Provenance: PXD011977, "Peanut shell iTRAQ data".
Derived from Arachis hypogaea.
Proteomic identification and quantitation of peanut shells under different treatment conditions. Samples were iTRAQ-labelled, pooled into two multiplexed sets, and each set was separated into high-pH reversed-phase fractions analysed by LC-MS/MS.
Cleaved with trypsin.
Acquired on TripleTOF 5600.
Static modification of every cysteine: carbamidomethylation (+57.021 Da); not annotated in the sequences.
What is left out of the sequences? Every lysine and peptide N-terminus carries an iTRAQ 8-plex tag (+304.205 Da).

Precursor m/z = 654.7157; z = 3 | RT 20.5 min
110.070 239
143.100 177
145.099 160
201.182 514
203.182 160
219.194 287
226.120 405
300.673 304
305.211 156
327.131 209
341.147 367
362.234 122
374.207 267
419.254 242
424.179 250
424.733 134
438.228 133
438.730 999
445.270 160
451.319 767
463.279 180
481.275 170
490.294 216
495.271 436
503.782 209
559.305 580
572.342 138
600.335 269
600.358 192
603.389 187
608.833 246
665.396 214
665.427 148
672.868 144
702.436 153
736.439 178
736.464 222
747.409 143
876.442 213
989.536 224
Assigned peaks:
y1: 451.319
b1: 419.254
b2: 490.294
b3: 603.389
b4: 702.436
intact tag: 305.211
Peptide call: NALVLEPNDAGIK, probability 0.70
Measured neutral mass: 1961.125 Da